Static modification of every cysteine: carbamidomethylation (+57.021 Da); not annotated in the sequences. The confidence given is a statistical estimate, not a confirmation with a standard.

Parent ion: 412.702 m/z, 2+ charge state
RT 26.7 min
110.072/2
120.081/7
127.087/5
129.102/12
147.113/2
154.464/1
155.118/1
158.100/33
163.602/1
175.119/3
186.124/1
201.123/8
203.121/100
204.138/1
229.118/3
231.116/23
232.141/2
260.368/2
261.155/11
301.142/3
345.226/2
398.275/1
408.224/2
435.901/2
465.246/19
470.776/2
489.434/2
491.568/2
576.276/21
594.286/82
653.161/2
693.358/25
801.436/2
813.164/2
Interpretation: MVEGFGGK
Estimated probability: 0.99
Mods: none; Elemental formula: C36H57N9O11S; Share of listed intensity explained: 82%; Cleavages seen: 6 of 7; Protein match: Organic solute transporter subunit alpha (SLC51A, Q86UW1); Species: Homo sapiens; Precursor neutral mass: 823.389 Da
What each peak is: a2 203.121, y6 594.286, y7 693.358, b2 231.116, y6-H2O 576.276, y5 465.246, y1-H2O 129.102, y3 261.155, internal VE-CO 201.123, immonium F 120.081, internal VE 229.118, y1 147.113, y4 408.224, y2-H2O 186.124

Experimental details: The sample was obtained from Homo sapiens. MS/MS fragmentation: HCD.